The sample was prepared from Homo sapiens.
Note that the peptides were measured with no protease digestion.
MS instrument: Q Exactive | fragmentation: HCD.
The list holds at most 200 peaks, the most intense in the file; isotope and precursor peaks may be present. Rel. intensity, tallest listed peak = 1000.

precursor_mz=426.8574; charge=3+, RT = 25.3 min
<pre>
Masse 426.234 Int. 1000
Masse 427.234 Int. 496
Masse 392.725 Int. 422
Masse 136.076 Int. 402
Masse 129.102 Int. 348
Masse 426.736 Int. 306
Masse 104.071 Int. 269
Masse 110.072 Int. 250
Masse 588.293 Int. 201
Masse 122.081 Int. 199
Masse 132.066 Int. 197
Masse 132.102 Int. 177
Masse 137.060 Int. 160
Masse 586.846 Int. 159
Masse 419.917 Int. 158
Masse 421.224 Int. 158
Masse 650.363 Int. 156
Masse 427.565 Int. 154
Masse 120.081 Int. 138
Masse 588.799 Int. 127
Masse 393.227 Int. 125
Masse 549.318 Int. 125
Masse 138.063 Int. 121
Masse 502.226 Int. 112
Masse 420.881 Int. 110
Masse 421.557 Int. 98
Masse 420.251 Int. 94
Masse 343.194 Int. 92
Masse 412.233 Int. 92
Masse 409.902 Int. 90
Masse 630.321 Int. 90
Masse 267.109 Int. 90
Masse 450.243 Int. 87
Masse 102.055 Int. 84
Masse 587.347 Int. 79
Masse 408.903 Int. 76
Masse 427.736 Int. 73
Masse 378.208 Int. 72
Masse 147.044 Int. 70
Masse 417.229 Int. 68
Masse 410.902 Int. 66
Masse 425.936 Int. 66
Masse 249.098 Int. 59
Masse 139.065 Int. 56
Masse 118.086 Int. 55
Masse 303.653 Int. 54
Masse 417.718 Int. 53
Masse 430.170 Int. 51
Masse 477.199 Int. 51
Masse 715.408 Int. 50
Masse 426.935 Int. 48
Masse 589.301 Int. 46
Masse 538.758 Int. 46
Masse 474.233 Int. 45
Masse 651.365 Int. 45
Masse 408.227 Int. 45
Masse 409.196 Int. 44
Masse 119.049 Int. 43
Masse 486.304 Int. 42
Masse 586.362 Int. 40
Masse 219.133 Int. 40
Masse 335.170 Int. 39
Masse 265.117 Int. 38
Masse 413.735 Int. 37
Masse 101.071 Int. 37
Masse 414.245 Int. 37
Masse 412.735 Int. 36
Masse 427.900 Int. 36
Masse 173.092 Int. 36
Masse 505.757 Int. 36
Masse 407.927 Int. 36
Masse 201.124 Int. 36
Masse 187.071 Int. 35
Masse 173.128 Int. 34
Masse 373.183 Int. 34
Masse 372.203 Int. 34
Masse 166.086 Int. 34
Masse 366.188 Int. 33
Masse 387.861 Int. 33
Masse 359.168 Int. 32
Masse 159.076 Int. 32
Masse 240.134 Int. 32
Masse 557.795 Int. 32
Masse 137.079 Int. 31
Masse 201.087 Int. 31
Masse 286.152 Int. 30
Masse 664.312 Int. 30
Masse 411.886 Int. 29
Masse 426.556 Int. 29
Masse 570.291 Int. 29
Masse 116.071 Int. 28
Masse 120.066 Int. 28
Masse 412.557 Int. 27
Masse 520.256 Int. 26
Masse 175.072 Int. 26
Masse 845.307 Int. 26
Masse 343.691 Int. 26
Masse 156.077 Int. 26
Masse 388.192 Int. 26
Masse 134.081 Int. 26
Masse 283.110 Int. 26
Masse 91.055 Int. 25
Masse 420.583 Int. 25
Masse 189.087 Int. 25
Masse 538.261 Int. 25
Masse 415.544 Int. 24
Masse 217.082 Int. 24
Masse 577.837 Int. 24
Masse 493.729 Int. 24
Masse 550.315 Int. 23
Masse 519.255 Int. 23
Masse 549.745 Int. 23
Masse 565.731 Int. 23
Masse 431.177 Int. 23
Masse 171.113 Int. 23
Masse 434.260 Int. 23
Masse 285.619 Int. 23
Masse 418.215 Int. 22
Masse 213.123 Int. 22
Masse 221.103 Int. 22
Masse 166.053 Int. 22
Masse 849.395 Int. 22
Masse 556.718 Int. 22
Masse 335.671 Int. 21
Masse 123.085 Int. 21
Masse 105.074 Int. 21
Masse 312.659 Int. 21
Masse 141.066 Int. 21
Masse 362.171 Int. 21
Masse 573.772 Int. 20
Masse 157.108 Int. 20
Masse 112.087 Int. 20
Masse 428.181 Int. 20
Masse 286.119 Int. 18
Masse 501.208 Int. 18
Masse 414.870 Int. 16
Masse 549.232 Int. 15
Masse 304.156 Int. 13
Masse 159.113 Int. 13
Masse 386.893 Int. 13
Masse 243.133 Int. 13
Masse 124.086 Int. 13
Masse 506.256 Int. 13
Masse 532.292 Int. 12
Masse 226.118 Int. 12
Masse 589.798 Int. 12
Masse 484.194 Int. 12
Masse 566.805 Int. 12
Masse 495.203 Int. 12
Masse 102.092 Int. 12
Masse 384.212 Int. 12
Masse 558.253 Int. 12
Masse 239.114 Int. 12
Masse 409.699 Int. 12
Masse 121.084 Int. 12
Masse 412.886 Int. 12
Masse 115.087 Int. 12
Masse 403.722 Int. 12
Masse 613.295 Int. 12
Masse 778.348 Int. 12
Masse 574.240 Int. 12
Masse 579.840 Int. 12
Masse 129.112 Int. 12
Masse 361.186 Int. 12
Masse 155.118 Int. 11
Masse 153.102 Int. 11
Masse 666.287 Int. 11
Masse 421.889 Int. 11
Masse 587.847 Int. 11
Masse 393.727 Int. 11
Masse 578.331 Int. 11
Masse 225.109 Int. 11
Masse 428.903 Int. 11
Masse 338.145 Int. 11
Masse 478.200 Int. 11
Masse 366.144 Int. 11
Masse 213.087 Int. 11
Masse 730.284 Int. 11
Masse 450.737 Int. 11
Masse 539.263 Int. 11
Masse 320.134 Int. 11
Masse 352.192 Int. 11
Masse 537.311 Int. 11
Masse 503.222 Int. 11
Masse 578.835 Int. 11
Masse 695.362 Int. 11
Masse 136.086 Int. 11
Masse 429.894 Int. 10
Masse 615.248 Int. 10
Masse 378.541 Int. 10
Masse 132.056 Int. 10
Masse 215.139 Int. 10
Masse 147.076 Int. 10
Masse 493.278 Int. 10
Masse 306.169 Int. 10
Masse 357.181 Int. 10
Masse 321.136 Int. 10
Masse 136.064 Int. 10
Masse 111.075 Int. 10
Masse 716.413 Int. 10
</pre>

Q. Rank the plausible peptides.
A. {"YEHANDDKSSL": "near certain"}

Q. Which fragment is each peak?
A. 132.102 y1 | 219.133 y2 | 306.169 y3 | 434.260 y4 | 664.312 y6 | 778.348 y7 | 849.395 y8 | 493.729 y9(2+) | 558.253 y10(2+) | 430.170 b3 | 501.208 b4 | 615.248 b5 | 730.284 b6 | 845.307 b7 | 574.240 b10(2+) | 201.124 y2-H2O | 417.229 y4-NH3 | 265.117 a2 | 102.055 imm. E | 110.072 imm. H | 136.076 imm. Y | 111.075 imm. H+i | 137.079 imm. Y+i | 431.177 b3+i
Further peaks fit a co-eluting peptide: RESEKTVRQF (3+), giving 166.086 y1 | 286.152 b2 | 373.183 b3 | 450.243 y3 | 502.226 b4 | 630.321 b5 | 650.363 y5